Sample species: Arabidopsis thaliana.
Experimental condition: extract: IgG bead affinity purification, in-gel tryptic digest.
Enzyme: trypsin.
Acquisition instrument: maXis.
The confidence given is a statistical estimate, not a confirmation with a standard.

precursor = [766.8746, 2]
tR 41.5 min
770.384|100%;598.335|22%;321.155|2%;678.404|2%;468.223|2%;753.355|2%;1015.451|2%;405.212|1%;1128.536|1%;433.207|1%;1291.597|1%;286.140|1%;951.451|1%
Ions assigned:
1015.451: y8
1128.536: y9
1291.597: y10
405.212: b3
951.451: y8-CH4SO
Peptide candidates:
#1 LQYIDM(+15.99)STNYIR (fairly high)
Modified residues: oxidation on M6
Chemical formula: C67H105N17O22S
Monoisotopic mass: 1531.7341 Da
Precursor error: +0.4 ppm
Backbone bonds with an ion: 3 of 11
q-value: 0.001